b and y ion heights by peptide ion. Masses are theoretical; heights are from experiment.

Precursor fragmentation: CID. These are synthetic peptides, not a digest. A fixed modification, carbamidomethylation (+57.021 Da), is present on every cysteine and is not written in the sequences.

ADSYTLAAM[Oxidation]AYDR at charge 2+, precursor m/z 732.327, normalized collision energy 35
813.356|999(y7) 742.319|707(y6) 671.282|446(y5) 722.336|430(b7) 926.440|369(y8) 1027.488|338(y9)
524.246|277(y4) 651.298|246(b6) 453.209|215(y3) 639.295|169(y11²⁺) 793.373|169(b8) 1011.445|154(b10)
940.408|138(b9) 1174.509|123(b11) 290.146|92(y2) 696.809|77(y12²⁺) 538.214|61(b5) 1289.535|61(b12)
1190.551|46(y10) 371.663|31(y6²⁺) 437.167|31(b4) 514.247|31(y9²⁺) 595.779|31(y10²⁺)

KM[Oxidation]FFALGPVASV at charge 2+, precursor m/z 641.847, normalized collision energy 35
583.307|999(b11²⁺) 754.396|949(b6) 529.298|689(y6) 539.791|609(b10²⁺) 1007.538|569(b9) 1078.575|480(b10)
570.274|300(b4) 811.417|230(b7) 472.277|200(y5) 713.419|200(y8) 276.138|130(b2) 205.118|100(y2)
860.488|60(y9) 423.206|50(b3) 454.739|50(b8²⁺) 908.470|20(b8) 1165.607|20(b11)

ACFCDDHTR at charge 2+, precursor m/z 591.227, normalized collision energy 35
950.378|999(y7) 803.310|706(y6) 475.693|586(y7²⁺) 232.075|276(b2) 643.279|276(y5) 413.226|241(y3)
528.253|241(y4) 555.708|224(y8²⁺) 906.287|224(b7) 276.167|190(y2) 1007.335|103(b8) 379.143|86(b3)
539.174|69(b4) 769.228|69(b6) 175.119|34(y1) 654.201|34(b5)

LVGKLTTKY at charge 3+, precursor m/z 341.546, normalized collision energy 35
405.740|999(y7²⁺) 455.274|400(y8²⁺) 213.160|80(b2) 625.356|20(y5) 313.181|10(y5²⁺) 512.271|10(y4)

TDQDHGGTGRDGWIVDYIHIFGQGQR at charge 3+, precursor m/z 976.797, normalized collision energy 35
942.490|999(y8) 692.347|982(y6) 855.877|666(b16²⁺) 937.409|613(b17²⁺) 1062.480|613(b19²⁺) 1119.022|596(b20²⁺)
805.432|561(y7) 894.963|368(y15²⁺) 1218.638|368(y10) 1055.574|351(y9) 952.476|316(y16²⁺) 1221.067|298(b22²⁺)
1235.112|298(y22²⁺) 545.279|263(y5) 1192.556|263(b21²⁺) 1138.072|228(y20²⁺) 798.363|210(b15²⁺) 1140.466|210(b11)
1285.096|210(b23²⁺) 471.749|193(y8²⁺) 609.823|193(y10²⁺) 748.829|193(b14²⁺) 1109.561|175(y19²⁺) 1432.733|175(y12)
1059.037|158(y18²⁺) 1166.583|158(y21²⁺) 1333.665|158(y11) 1377.636|158(b25²⁺) 993.951|123(b18²⁺) 488.258|105(y4)
528.291|105(y9²⁺) 812.317|105(b8) 869.338|105(b9) 773.412|88(y13²⁺) 1710.747|88(b16) 597.226|70(b5)
667.336|70(y11²⁺) 1197.488|70(b12) 360.199|53(y3) 654.248|53(b6) 711.269|53(b7) 716.870|53(y12²⁺)
1025.439|53(b10) 1292.626|53(y23²⁺) 1313.607|53(b24²⁺) 1383.567|53(b13) 1545.817|53(y13) 1595.720|53(b15)
1986.894|53(b18) 460.167|35(b4) 513.223|35(b10²⁺) 570.737|35(b11²⁺) 599.248|35(b12²⁺) 1030.527|35(y17²⁺)
1356.655|35(y24²⁺) 1414.168|35(y25²⁺) 1496.651|35(b14) 1788.918|35(y15)

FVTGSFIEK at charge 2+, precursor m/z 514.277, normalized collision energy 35
781.409|999(y7) 247.144|270(b2) 680.361|100(y6) 348.192|50(b3) 405.213|40(b4) 391.208|30(y7²⁺)
623.340|20(y5) 880.477|20(y8) 881.440|20(b8)

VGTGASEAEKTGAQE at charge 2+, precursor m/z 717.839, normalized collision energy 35
833.400|999(y8) 1049.475|849(y10) 633.320|799(y6) 762.363|709(y7) 1159.559|619(b13) 644.312|539(b14²⁺)
962.443|490(y9) 930.453|400(b10) 802.358|320(b9) 1031.500|320(b11) 505.225|270(y5) 639.794|270(y13²⁺)
589.270|240(y12²⁺) 258.145|170(b3) 673.315|160(b8) 1088.522|160(b12) 1120.512|150(y11) 276.119|140(y2)
386.203|120(b5) 580.283|120(b13²⁺) 602.278|120(b7) 668.305|120(y14²⁺) 1177.533|120(y12) 404.178|70(y4)
347.156|40(y3) 473.235|40(b6) 544.765|40(b12²⁺) 1287.618|30(b14) 315.166|20(b4) 516.254|20(b11²⁺)
525.241|20(y10²⁺) 560.759|10(y11²⁺) 1278.581|10(y13)

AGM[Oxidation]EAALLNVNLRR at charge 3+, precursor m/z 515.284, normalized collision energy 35
634.875|999(y11²⁺) 570.354|539(y10²⁺) 534.835|300(y9²⁺) 708.393|250(y12²⁺) 499.317|180(y8²⁺) 736.904|160(y13²⁺)
442.775|110(y7²⁺) 476.181|90(b5) 276.101|50(b3) 405.144|50(b4) 386.233|30(y6²⁺) 547.218|20(b6)
660.302|10(b7)

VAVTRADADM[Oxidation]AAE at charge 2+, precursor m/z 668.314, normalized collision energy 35
594.788|999(b12²⁺) 559.269|549(b11²⁺) 1117.531|160(b11) 552.197|130(y5) 623.234|130(y6) 523.750|120(b10²⁺)
784.431|120(b8) 1046.494|120(b10) 527.330|100(b5) 713.394|100(b7) 809.298|100(y8) 899.458|90(b9)
618.780|80(y12²⁺) 598.367|60(b6) 1188.568|60(b12) 219.098|40(y2) 290.135|40(y3) 437.170|40(y4)
583.261|40(y11²⁺) 1066.447|40(y10) 371.229|20(b4) 738.261|20(y7) 965.399|20(y9) 1165.515|20(y11)
533.727|10(y10²⁺)

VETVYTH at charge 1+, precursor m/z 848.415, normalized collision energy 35
420.188|999(y3) 620.304|999(y5) 693.345|388(b6) 519.256|259(y4) 257.124|247(y2) 429.234|212(b4)
592.298|165(b5) 330.166|118(b3) 749.346|59(y6)

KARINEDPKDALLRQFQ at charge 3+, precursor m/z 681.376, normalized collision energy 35
827.437|999(b7) 608.346|869(y10²⁺) 948.526|100(b16²⁺) 990.537|100(y8) 875.510|80(y7) 691.389|60(y5)
578.305|40(y4) 584.309|40(b10²⁺) 810.963|40(b14²⁺) 414.222|30(b7²⁺) 526.796|30(b9²⁺) 559.819|30(y9²⁺)
665.859|30(y11²⁺) 712.410|30(b6) 732.912|30(b13²⁺) 804.473|30(y6) 619.828|20(b11²⁺) 957.513|20(y16²⁺)
1215.684|20(y10) 874.992|10(b15²⁺)

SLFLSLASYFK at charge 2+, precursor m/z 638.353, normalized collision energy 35
815.430|999(y7) 1075.582|819(y9) 544.277|769(y4) 615.314|629(y5) 928.514|539(y8) 538.295|529(y9²⁺)
348.192|380(b3) 728.398|370(y6) 732.429|340(b7) 457.245|280(y3) 461.276|250(b4) 548.308|160(b5)
1129.593|150(b10) 661.392|140(b6) 819.461|140(b8) 201.123|110(b2) 294.181|100(y2) 982.524|40(b9)
594.837|20(y10²⁺)

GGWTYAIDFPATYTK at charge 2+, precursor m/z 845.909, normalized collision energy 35
942.457|999(y8) 1126.578|599(y10) 1055.541|589(y9) 680.361|519(y6) 827.430|490(y7) 749.362|400(b7)
1011.457|280(b9) 636.278|230(b6) 1289.641|180(y11) 864.389|120(b8) 565.241|110(b5) 1280.595|100(b12)
411.224|90(y3) 1443.658|80(b13) 788.888|60(y13²⁺) 1390.689|60(y12) 512.271|50(y4) 1179.547|50(b11)
402.177|40(b4) 1544.706|30(b14) 301.130|20(b3) 583.309|20(y5) 695.848|20(y12²⁺) 1108.510|20(b10)
248.160|10(y2)